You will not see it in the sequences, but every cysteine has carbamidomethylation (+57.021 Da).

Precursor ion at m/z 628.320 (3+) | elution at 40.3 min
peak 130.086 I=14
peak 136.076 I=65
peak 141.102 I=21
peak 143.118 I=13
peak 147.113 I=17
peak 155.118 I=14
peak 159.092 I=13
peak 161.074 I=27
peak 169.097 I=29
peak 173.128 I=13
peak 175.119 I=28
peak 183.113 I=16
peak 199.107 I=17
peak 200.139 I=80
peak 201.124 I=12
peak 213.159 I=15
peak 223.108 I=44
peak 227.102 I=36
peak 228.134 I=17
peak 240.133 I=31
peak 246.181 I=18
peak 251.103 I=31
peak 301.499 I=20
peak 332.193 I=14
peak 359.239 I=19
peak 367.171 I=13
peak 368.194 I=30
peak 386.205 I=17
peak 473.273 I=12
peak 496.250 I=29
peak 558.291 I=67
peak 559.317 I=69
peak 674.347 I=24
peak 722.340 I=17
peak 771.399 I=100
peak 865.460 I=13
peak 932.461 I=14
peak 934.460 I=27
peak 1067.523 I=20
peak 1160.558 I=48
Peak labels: 175.119 [y1 +R], 359.239 [y3 +AL], 559.317 [y5 +AE], 674.347 [y6 +D], 771.399 [y7 +P], 386.205 [y7²⁺], 934.460 [y8 +Y], 1160.558 [y10 +PE], 228.134 [b2 +NL], 200.139 [a2], 141.102 [internal PA-CO], 169.097 [internal PA], 199.107 [internal PE-CO], 227.102 [internal PE], 240.133 [internal PAA], 368.194 [internal PAAQ], 496.250 [internal PAAQQ], 136.076 [immonium Y]
Assignment: NLPAAQQPEYPDAEALR, probability 90%
Modifications: none | Formula: C82H127N23O28 | Calculated monoisotopic mass: 1881.9221 Da | Backbone bonds with an ion: 8 of 16 | Protein: Phospho-2-dehydro-3-deoxyheptonate aldolase (OGH68_09270, A0ABY6I3V9) | Residues: 17-33 | Order not fixed by the main ion series: N1-L2, P3-Q7, P8-E9, A13-E14, A15-L16

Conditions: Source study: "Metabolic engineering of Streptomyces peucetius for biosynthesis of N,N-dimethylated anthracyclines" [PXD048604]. Sample origin: Streptomyces peucetius subsp. caesius. The proteins were cleaved with trypsin. Fragment spectra were generated by HCD and measured on Q Exactive HF.